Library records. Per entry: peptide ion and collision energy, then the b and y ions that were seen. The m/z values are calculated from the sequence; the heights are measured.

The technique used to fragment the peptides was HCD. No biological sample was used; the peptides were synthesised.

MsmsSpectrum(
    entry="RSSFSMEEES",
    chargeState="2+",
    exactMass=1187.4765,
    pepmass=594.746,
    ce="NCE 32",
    peakList=[(106.050, 13, "y1"), (235.092, 11, "y2"), (413.182, 3, "b7^2+"), (478.241, 14, "b4"), (565.273, 31, "b5"), (696.313, 65, "b6"), (825.356, 94, "b7"), (954.399, 100, "b8"), (1083.441, 17, "b9")]
)

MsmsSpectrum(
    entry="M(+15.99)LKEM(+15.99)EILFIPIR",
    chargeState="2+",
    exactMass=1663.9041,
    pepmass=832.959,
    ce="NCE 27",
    peakList=[(175.119, 12, "y1"), (261.127, 20, "b2"), (385.256, 100, "y3"), (389.222, 12, "b3"), (498.340, 31, "y4"), (518.264, 15, "b4"), (645.408, 25, "y5"), (665.300, 5, "b5"), (702.900, 62, "y11^2+"), (758.492, 32, "y6"), (794.342, 6, "b6"), (871.576, 16, "y7"), (907.426, 10, "b7"), (1000.619, 12, "y8"), (1020.510, 10, "b8"), (1147.654, 18, "y9"), (1167.579, 12, "b9"), (1276.697, 39, "y10"), (1280.663, 28, "b10"), (1404.792, 11, "y11"), (1490.800, 3, "b12")]
)

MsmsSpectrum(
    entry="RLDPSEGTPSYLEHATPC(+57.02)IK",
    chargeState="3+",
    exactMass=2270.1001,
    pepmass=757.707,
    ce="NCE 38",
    peakList=[(147.113, 25, "y1"), (260.197, 9, "y2"), (270.192, 2, "b2"), (378.188, 3, "b7^2+"), (385.219, 100, "b3"), (413.716, 8, "y7^2+"), (420.228, 11, "y3"), (428.712, 3, "b8^2+"), (482.272, 2, "b4"), (517.280, 60, "y4"), (569.304, 8, "b5"), (618.328, 16, "y5"), (689.365, 13, "y6"), (698.347, 14, "b6"), (755.368, 20, "b7"), (791.878, 6, "b14^2+"), (826.424, 13, "y7"), (827.397, 7, "b15^2+"), (856.416, 36, "b8"), (877.921, 5, "b16^2+"), (953.469, 16, "b9"), (955.467, 7, "y8"), (1040.501, 13, "b10"), (1068.551, 7, "y9"), (1203.564, 9, "b11"), (1316.648, 2, "b12"), (1445.691, 16, "b13")]
)

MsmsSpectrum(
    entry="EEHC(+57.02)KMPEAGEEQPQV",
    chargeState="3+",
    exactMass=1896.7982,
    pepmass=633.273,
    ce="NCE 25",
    peakList=[(118.086, 4, "y1"), (246.145, 2, "y2"), (343.198, 30, "y3"), (396.151, 1, "b3"), (556.729, 1, "b9^2+"), (585.239, 1, "b10^2+"), (649.761, 8, "b11^2+"), (714.282, 17, "b12^2+"), (778.311, 100, "b13^2+"), (815.317, 2, "b6"), (826.838, 4, "b14^2+"), (890.867, 11, "b15^2+"), (1041.413, 1, "b8")]
)

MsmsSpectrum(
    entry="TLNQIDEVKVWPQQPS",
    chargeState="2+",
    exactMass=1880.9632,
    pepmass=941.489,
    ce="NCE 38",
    peakList=[(106.050, 15, "y1"), (203.103, 100, "y2"), (215.139, 37, "b2"), (329.182, 23, "b3"), (331.161, 10, "y3"), (457.241, 32, "b4"), (459.220, 3, "y4"), (556.273, 20, "y5"), (570.325, 12, "b5"), (685.352, 3, "b6"), (742.352, 11, "y6"), (814.394, 5, "b7"), (913.463, 5, "b8"), (969.515, 5, "y8"), (1041.557, 3, "b9"), (1140.626, 12, "b10")]
)

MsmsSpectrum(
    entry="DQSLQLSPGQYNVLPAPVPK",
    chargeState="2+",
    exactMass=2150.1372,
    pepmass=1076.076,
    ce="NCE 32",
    peakList=[(244.093, 37, "b2"), (244.166, 45, "y2"), (331.125, 26, "b3"), (440.287, 23, "y4"), (444.209, 15, "b4"), (572.267, 12, "b5"), (608.377, 76, "y6"), (685.352, 9, "b6"), (690.388, 8, "y13^2+"), (721.461, 28, "y7"), (772.384, 19, "b7"), (820.529, 6, "y8"), (934.572, 9, "y9"), (1097.635, 9, "y10"), (1282.715, 7, "y12"), (1379.768, 100, "y13"), (1466.800, 45, "y14"), (1579.884, 16, "y15"), (1707.943, 5, "y16"), (1908.059, 4, "y18")]
)

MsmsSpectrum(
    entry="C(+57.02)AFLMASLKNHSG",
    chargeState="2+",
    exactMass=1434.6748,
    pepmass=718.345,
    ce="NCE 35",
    peakList=[(232.075, 63, "b2"), (300.130, 11, "y3"), (379.143, 100, "b3"), (414.173, 12, "y4"), (492.228, 7, "b4"), (542.268, 9, "y5"), (638.329, 2, "y12^2+"), (655.352, 5, "y6"), (742.384, 10, "y7"), (813.421, 17, "y8"), (944.462, 14, "y9"), (1057.546, 7, "y10"), (1204.614, 3, "y11")]
)

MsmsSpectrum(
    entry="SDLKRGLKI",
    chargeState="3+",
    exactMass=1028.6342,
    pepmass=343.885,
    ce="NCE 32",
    peakList=[(132.102, 48, "y1"), (203.066, 50, "b2"), (260.197, 24, "y2"), (293.705, 9, "y5^2+"), (329.188, 1, "b6^2+"), (357.753, 100, "y6^2+"), (385.730, 2, "b7^2+"), (414.295, 55, "y7^2+"), (430.302, 4, "y4"), (449.777, 16, "b8^2+"), (471.808, 30, "y8^2+"), (586.404, 32, "y5"), (600.346, 3, "b5"), (657.368, 5, "b6"), (714.498, 55, "y6"), (770.452, 10, "b7"), (827.583, 2, "y7")]
)

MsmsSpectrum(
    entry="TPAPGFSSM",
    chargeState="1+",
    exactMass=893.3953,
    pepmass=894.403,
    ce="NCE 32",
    peakList=[(150.058, 1, "y1"), (199.108, 9, "b2"), (237.090, 5, "y2"), (270.145, 8, "b3"), (324.122, 2, "y3"), (367.198, 2, "b4"), (424.219, 3, "b5"), (471.191, 2, "y4"), (528.212, 2, "y5"), (571.287, 5, "b6"), (625.265, 100, "y6"), (658.320, 3, "b7"), (696.302, 11, "y7"), (745.352, 1, "b8"), (793.355, 5, "y8")]
)

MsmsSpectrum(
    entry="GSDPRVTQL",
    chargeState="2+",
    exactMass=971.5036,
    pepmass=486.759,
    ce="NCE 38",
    peakList=[(132.102, 35, "y1"), (145.061, 24, "b2"), (260.088, 4, "b3"), (260.160, 3, "y2"), (357.219, 1, "y6^2+"), (361.208, 1, "y3"), (513.242, 14, "b5"), (612.310, 8, "b6"), (616.378, 3, "y5"), (713.430, 100, "y6"), (828.457, 2, "y7"), (841.416, 8, "b8")]
)

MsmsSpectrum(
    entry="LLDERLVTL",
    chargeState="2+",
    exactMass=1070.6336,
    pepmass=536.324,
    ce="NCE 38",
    peakList=[(132.102, 18, "y1"), (227.175, 12, "b2"), (233.150, 31, "y2"), (314.177, 2, "b5^2+"), (332.218, 1, "y3"), (342.202, 3, "b3"), (370.719, 1, "b6^2+"), (471.245, 1, "b4"), (601.403, 10, "y5"), (627.346, 31, "b5"), (730.446, 56, "y6"), (740.430, 19, "b6"), (839.499, 14, "b7"), (845.473, 100, "y7"), (940.546, 5, "b8"), (958.557, 28, "y8")]
)

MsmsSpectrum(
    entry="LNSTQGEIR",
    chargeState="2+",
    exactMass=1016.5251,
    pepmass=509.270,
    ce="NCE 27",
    peakList=[(175.119, 8, "y1"), (228.134, 45, "b2"), (288.203, 13, "y2"), (301.666, 3, "y5^2+"), (315.166, 9, "b3"), (352.190, 2, "y6^2+"), (395.706, 3, "y7^2+"), (416.214, 2, "b4"), (417.246, 2, "y3"), (452.728, 6, "y8^2+"), (474.267, 35, "y4"), (544.273, 2, "b5"), (602.326, 38, "y5"), (703.373, 28, "y6"), (730.337, 1, "b7"), (790.405, 100, "y7"), (843.421, 1, "b8"), (904.448, 27, "y8")]
)